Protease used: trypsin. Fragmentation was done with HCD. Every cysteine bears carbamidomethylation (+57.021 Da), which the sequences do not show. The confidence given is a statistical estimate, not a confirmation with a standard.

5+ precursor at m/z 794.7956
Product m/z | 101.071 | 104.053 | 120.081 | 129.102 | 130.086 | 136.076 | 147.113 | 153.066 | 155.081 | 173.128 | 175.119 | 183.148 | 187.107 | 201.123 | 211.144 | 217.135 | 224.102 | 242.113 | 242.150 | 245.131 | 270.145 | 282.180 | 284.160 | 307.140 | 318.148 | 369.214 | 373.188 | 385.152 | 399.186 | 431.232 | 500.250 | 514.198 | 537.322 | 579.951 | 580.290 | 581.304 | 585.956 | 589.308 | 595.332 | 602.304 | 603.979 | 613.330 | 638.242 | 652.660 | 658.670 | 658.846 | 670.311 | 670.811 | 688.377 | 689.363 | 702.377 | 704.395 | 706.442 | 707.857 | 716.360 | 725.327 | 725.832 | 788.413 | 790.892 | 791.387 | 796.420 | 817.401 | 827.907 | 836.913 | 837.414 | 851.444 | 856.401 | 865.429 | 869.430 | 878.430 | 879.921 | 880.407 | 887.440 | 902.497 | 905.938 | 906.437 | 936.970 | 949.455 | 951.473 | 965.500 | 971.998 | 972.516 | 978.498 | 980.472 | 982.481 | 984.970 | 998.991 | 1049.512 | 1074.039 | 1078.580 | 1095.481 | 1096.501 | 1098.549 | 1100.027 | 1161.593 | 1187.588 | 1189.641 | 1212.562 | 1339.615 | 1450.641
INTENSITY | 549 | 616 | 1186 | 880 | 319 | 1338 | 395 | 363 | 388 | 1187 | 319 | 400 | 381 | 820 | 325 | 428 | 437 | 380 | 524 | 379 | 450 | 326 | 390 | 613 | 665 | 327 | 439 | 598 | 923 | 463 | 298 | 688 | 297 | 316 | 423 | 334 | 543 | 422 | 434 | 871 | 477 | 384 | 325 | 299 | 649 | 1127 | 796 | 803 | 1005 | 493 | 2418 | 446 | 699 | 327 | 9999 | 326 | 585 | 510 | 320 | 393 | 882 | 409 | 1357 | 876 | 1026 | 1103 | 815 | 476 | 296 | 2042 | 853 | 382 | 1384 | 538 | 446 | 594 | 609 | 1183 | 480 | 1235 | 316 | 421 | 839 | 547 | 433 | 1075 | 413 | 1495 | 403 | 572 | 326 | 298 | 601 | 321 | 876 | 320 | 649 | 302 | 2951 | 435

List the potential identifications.
RYCVRPNSGIIDPGSTVTVSVMLQPFDYDPNEKSK (prob. 99%)

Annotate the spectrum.
716.360 -> b12(2+) | 1339.615 -> y11 | 702.377 -> y6 | 878.430 -> b16-H2O(2+) | 1049.512 -> y18(2+) | 887.440 -> b16(2+) | 827.907 -> b15-H2O(2+) | 136.076 -> imm(Y) | 173.128 -> int(TV-CO) | 120.081 -> imm(F) | 949.455 -> y16(2+) | 658.846 -> b11(2+) | 837.414 -> b15(2+) M+1 | 129.102 -> y1-H2O | 836.913 -> b15(2+) | 602.304 -> b10(2+) | 978.498 -> b18-H2O(2+) | 201.123 -> int(TV) | 856.401 -> y14(2+) | 670.811 -> y11(2+) M+1 | 670.311 -> y11(2+) | 318.148 -> int(SVM) | 658.670 -> b18(3+) | 104.053 -> imm(M) | 936.970 -> b17(2+) | 906.437 -> y15(2+) M+1 | 725.832 -> y12-NH3(2+) | 101.071 -> imm(Q) | 980.472 -> y8 | 242.150 -> int(LQ) | 431.232 -> int(SVML) | 905.938 -> y15(2+) | 373.188 -> int(MLQ) | 224.102 -> int(PGS-H2O) | 1450.641 -> y12-NH3 | 217.135 -> int(ML-CO) | 998.991 -> y17(2+) | 817.401 -> y7 | 147.113 -> y1 | 791.387 -> precursor-NH3(5+) | 155.081 -> int(PG) | 187.107 -> int(VS) | 242.113 -> int(PGS) | 245.131 -> int(ML) | 1095.481 -> y9 | 725.327 -> y12-H2O(2+) | 638.242 -> int(PFDYD) | 790.892 -> y13(2+) | 130.086 -> y1-NH3

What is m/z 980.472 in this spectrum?
Peak at m/z 980.472, assigned y8: the last 8 residues (YDPNEKSK), charge 1+.

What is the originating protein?
Vesicle-associated membrane protein-associated protein A (VAPA, Q9P0L0), residues 58 to 92.